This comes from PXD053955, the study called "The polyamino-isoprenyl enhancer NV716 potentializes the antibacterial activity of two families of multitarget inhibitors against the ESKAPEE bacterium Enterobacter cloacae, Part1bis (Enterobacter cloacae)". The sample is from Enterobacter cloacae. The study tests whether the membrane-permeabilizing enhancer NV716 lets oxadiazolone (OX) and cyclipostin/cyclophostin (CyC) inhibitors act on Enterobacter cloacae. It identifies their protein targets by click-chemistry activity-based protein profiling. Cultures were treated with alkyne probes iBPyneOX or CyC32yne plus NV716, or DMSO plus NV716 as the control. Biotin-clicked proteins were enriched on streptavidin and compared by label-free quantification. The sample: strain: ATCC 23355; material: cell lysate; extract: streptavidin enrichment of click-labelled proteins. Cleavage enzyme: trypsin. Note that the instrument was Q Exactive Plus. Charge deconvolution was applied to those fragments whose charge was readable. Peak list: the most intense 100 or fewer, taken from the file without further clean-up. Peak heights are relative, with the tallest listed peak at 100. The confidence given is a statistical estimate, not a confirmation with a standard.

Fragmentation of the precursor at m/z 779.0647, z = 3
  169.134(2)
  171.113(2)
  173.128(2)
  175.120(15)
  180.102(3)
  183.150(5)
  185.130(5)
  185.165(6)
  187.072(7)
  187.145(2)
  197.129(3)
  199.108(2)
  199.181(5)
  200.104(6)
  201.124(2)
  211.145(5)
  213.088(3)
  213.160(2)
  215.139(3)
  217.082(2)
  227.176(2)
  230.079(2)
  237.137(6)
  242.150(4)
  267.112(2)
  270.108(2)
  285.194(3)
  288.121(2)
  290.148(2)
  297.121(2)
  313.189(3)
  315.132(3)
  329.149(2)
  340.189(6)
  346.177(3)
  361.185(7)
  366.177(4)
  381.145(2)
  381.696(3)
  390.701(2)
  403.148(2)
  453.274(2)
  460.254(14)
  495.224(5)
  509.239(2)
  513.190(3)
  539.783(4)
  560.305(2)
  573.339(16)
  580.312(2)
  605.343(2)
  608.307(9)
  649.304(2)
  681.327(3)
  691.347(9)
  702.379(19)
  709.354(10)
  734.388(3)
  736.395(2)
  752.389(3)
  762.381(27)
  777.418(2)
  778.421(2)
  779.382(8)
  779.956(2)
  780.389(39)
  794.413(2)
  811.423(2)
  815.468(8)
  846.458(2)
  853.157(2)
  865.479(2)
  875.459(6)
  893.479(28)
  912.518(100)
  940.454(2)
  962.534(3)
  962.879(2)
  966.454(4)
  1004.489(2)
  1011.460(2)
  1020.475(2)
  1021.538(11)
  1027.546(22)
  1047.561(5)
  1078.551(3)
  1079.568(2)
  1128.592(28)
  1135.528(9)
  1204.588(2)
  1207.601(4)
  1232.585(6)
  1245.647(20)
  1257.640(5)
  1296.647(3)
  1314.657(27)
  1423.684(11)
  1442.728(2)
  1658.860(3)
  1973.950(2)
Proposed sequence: VHEELTALQGETDPLEIVADR
ID confidence: 0.99
Mods: none; Mass error: +0.8 ppm; Matched intensity: 73%; Cleavages seen: 19 of 20; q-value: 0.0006; Taxon: Enterobacter cloacae; Residues whose order the peaks leave open: V1-H2
Ions assigned: 912.518: y8; 893.479: b8; 1128.592: y10; 762.381: b7-H2O; 1314.657: y12; 1027.546: y9; 702.379: y6; 573.339: y5; 175.120: y1; 460.254: y4; 1423.684: b13; 1021.538: b9; 709.354: b6; 691.347: b6-H2O; 608.307: b5; 815.468: y7; 187.072: GE internal; 361.185: y3; 340.189: PLE internal; 237.137: b2; 185.165: IV-CO internal; 875.459: b8-H2O; 495.224: b4; 183.150: PL-CO internal; 1257.640: y11; 185.130: AL internal; 211.145: PL internal; 1207.601: b11; 242.150: LQ internal; 366.177: b3; 539.783: b10^2+; 1296.647: y12-H2O; 313.189: ALQ internal; 197.129: LT-H2O internal; 346.177: b6-H2O^2+; 381.696: b7-H2O^2+; 215.139: LT internal; 1078.551: b10; 315.132: QGE internal; 213.088: DP internal; 213.160: IV internal; 217.082: TD internal; 288.121: GET internal; 187.145: LT-CO internal; 290.148: y2; 267.112: HE internal; 453.274: PLEI internal; 171.113: VA internal; 270.108: GET-H2O internal; 580.312: a5; 390.701: b7^2+; 1442.728: y13; 865.479: a8; 403.148: GETD internal; 297.121: QGE-H2O internal; 509.239: HEEL internal